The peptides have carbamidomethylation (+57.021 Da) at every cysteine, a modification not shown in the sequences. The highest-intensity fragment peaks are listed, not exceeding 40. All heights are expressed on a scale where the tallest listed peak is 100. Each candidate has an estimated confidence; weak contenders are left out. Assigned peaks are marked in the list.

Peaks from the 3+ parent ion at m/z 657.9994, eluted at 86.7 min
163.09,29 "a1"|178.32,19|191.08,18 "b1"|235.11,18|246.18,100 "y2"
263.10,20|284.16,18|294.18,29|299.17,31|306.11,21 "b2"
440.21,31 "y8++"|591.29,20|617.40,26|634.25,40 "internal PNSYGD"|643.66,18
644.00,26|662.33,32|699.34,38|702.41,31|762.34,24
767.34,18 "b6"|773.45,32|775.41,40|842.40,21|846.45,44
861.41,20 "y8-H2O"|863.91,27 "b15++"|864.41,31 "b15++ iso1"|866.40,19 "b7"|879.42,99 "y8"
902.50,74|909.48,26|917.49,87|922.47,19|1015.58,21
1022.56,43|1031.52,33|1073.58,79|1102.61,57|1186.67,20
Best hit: (+43.01)-FDFDKAVVKPNSYGDVK
How sure: less likely, 35%
Could also be: n/a
Precursor neutral mass: 1970.976 Da

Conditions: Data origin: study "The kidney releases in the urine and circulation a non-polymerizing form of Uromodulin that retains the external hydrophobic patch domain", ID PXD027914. Protease for the digest: trypsin. The method of fragmentation was HCD.